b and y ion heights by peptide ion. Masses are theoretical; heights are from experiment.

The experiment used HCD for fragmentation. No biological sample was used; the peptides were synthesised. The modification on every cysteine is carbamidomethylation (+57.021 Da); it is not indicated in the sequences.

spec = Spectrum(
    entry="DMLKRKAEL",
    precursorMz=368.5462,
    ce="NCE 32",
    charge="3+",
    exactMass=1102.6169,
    mzs=np.array([429.2820, 372.7400, 744.4727, 132.1019, 494.8022, 247.0747, 616.3777, 486.7684, 857.5567, 460.2766, 422.2471]),
    intensities=np.array([100, 77, 55, 49, 26, 17, 17, 12, 9, 7, 6]),
    assignment=["y7 2+", "y6 2+", "y6", "y1", "y8 2+", "b2", "y5", "b8 2+", "y7", "y4", "b7 2+"]
)

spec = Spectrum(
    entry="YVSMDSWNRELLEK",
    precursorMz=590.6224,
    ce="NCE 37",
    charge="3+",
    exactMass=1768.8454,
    mzs=np.array([754.3641, 147.1128, 276.1554, 263.1390, 587.8144, 1289.6484, 1174.6215, 389.2395, 645.3279, 1087.5895, 502.3235, 710.8481, 803.8983, 787.4672, 350.1711, 544.2984, 631.3661]),
    intensities=np.array([100, 84, 45, 32, 31, 28, 23, 22, 19, 13, 11, 10, 9, 8, 7, 5, 3]),
    assignment=["y12 2+", "y1", "y2", "b2", "y9 2+", "y10", "y9", "y3", "y10 2+", "y8", "y4", "y11 2+", "y13 2+", "y6", "b3", "y8 2+", "y5"]
)

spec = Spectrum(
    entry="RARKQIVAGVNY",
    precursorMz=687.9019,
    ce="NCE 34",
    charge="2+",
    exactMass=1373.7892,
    mzs=np.array([597.3649, 490.8092, 540.3434, 296.1241, 426.7800, 462.2985, 182.0812, 384.2466, 377.2458, 512.3416, 980.6112, 1079.6796, 1218.6953, 523.2511, 640.4001, 753.4842, 852.5526, 991.5571, 923.5897, 622.3195, 1147.6582, 395.1925, 1193.7225]),
    intensities=np.array([100, 65, 62, 47, 33, 28, 15, 14, 12, 7, 7, 5, 5, 4, 4, 4, 4, 4, 3, 2, 2, 1, 1]),
    assignment=["b11 2+", "b9 2+", "b10 2+", "y2", "b7 2+", "b8 2+", "y1", "b3", "b6 2+", "b4", "b9", "b10", "y11", "y5", "b5", "b6", "b7", "y9", "b8", "y6", "y10", "y3", "b11"]
)

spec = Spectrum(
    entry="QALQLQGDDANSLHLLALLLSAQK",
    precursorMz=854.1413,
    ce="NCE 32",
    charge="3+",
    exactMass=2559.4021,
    mzs=np.array([313.1870, 200.1030, 940.0178, 433.2405, 956.6139, 546.3246, 853.9936, 1060.5891, 843.5298, 659.4086, 275.1714, 147.1128, 1069.6980, 1206.7568, 1004.0471, 441.2456, 772.4927, 346.2085, 603.8821, 796.4802, 660.4241, 1181.1604, 554.3297, 911.5071, 1319.8409, 1108.1077, 703.9401, 1124.6184, 1520.9159, 682.3882, 760.9616, 894.9656, 1591.9530]),
    intensities=np.array([100, 68, 64, 59, 45, 38, 36, 35, 33, 30, 29, 28, 27, 25, 23, 21, 20, 18, 14, 13, 8, 8, 7, 7, 7, 6, 5, 5, 5, 4, 4, 4, 4]),
    assignment=["b3", "b2", "y18 2+", "y4", "y9", "y5", "y16 2+", "y20 2+", "y8", "y6", "y2", "y1", "y10", "y11", "y19 2+", "b4", "y7", "y3", "y11 2+", "y15 2+", "y12 2+", "y22 2+", "b5", "y17 2+", "y12", "b21 2+", "y13 2+", "y21 2+", "y14", "b6", "y14 2+", "b17 2+", "y15"]
)

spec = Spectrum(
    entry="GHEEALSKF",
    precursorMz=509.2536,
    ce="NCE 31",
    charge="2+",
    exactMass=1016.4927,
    mzs=np.array([195.0876, 524.2100, 637.2940, 324.1302, 823.4196, 453.1729, 724.3260, 294.1812, 381.2133, 166.0863]),
    intensities=np.array([100, 50, 45, 40, 36, 32, 30, 29, 19, 10]),
    assignment=["b2", "b5", "b6", "b3", "y7", "b4", "b7", "y2", "y3", "y1"]
)

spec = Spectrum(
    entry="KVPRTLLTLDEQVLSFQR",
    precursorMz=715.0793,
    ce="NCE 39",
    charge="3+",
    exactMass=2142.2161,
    mzs=np.array([650.3621, 175.1190, 537.2780, 749.4304, 877.4890, 1137.6990, 958.5336, 1121.5586, 228.1707, 303.1775, 450.2459, 1006.5316, 1266.7416, 909.5880, 695.4563, 808.5403, 582.3722, 569.3531]),
    intensities=np.array([100, 98, 75, 54, 27, 24, 20, 19, 15, 15, 15, 15, 12, 10, 8, 8, 7, 5]),
    assignment=["y5", "y1", "y4", "y6", "y7", "b10", "y16 2+", "y9", "b2", "y2", "y3", "y8", "b11", "b8", "b6", "b7", "b5", "b10 2+"]
)

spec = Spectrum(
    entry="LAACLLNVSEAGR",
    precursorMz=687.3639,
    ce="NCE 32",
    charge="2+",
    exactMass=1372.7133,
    mzs=np.array([845.4476, 732.3635, 519.2521, 958.5316, 185.1284, 618.3206, 1118.5623, 1189.5994, 416.1962, 303.1775, 256.1656, 529.2803, 432.2201, 232.1404, 1260.6365, 175.1190, 559.7848, 642.3643, 855.4757]),
    intensities=np.array([100, 94, 57, 57, 43, 32, 32, 28, 20, 17, 15, 12, 9, 6, 6, 5, 2, 2, 2]),
    assignment=["y8", "y7", "y5", "y9", "b2", "y6", "y10", "y11", "b4", "y3", "b3", "b5", "y4", "y2", "y12", "y1", "y10 2+", "b6", "b8"]
)

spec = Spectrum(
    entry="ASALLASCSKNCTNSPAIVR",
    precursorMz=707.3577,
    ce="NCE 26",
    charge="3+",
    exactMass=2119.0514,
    mzs=np.array([832.8958, 889.4378, 797.3773, 343.1976, 230.1135, 555.3613, 753.8612, 456.2816, 945.9799, 756.4363, 642.3933, 857.4839, 673.8459, 175.1190, 1131.5575, 527.3188, 774.3815, 981.4984, 630.3299, 632.2947, 274.1874, 278.1843, 783.3560, 1017.5146, 159.0764, 682.8185]),
    intensities=np.array([100, 61, 57, 23, 16, 15, 13, 12, 12, 11, 9, 9, 8, 7, 7, 5, 5, 5, 4, 4, 3, 3, 3, 3, 2, 2]),
    assignment=["y15 2+", "y16 2+", "y14 2+", "b4", "b3", "y5", "y13 2+", "b5", "y17 2+", "y7", "y6", "y8", "y12 2+", "y1", "y10", "b6", "b8", "y18 2+", "y11 2+", "b12 2+", "y2", "y5 2+", "b15 2+", "y9", "b2", "b13 2+"]
)

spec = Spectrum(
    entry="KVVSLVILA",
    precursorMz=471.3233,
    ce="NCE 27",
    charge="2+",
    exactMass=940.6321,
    mzs=np.array([739.5076, 626.4236, 203.1390, 527.3552, 852.5917, 370.2574, 313.7154, 316.2231, 327.2391]),
    intensities=np.array([100, 56, 33, 8, 7, 5, 2, 2, 2]),
    assignment=["b7", "b6", "y2", "b5", "b8", "b7 2+", "b6 2+", "y3", "b3"]
)

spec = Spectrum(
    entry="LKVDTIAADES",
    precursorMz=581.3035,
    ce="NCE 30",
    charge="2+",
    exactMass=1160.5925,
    mzs=np.array([927.5146, 106.0499, 741.4505, 670.4134, 812.4876, 242.1863, 235.0925, 464.2609, 557.3293, 1056.5571, 456.2816, 350.1194, 341.2547, 492.1936, 421.1565, 406.7475, 335.7103, 706.3254]),
    intensities=np.array([100, 62, 62, 61, 46, 36, 28, 22, 22, 22, 20, 17, 16, 16, 10, 6, 4, 4]),
    assignment=["b9", "y1", "b7", "b6", "b8", "b2", "y2", "b9 2+", "b5", "b10", "b4", "y3", "b3", "y5", "y4", "b8 2+", "b6 2+", "y7"]
)

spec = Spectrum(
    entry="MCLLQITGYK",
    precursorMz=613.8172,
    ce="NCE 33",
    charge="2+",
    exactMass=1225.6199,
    mzs=np.array([292.0784, 935.5560, 822.4720, 468.2453, 709.3879, 405.1625, 581.3293, 1095.5867, 367.1976, 147.1128, 310.1761, 548.2970, 518.2465, 646.3051]),
    intensities=np.array([100, 72, 68, 45, 38, 36, 29, 24, 22, 13, 7, 7, 5, 2]),
    assignment=["b2", "y8", "y7", "y4", "y6", "b3", "y5", "y9", "y3", "y1", "y2", "y9 2+", "b4", "b5"]
)

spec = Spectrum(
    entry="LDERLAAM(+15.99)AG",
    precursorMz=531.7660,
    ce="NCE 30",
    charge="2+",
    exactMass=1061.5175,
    mzs=np.array([769.4203, 916.4557, 458.7315, 147.0764, 698.3832, 385.2138, 294.1118, 229.1183, 949.4407, 834.4138, 514.2620, 365.1489, 627.3461, 494.2500, 349.6952, 705.3712, 314.1767]),
    intensities=np.array([100, 56, 55, 42, 34, 21, 19, 15, 13, 11, 10, 9, 8, 5, 4, 3, 1]),
    assignment=["b7", "b8", "b8 2+", "y2", "b6", "b7 2+", "y3", "b2", "y9", "y8", "b4", "y4", "b5", "b9 2+", "b6 2+", "y7", "b5 2+"]
)